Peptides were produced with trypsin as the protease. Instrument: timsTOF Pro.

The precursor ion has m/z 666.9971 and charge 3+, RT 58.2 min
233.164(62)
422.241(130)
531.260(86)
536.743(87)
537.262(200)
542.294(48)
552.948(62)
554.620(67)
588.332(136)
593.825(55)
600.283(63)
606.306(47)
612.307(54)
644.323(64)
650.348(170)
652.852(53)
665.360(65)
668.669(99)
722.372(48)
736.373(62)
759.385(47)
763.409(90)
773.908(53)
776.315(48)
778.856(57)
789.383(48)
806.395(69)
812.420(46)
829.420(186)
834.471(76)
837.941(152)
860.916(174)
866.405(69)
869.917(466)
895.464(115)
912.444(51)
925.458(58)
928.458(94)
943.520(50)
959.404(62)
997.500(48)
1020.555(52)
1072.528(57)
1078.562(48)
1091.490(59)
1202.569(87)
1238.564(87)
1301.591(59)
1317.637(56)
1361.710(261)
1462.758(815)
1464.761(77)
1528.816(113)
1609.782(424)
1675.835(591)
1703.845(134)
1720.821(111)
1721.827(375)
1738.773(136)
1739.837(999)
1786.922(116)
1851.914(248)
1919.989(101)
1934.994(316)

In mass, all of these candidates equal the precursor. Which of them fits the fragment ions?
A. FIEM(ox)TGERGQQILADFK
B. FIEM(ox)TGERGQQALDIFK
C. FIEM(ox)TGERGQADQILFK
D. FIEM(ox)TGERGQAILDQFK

Option D.

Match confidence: near certain, 99%
Peak assignments:
y3 422.241
y4 537.262
y5 650.348
y7 834.471
y10^2 588.332
y11^2 652.852
y12 1361.710
y14 1609.782
y15^2 869.917
y16 1851.914
b13 1462.758
b14^2 789.383
y15-18 1720.821
y15-17 1721.827
y15-18^2 860.916
a2 233.164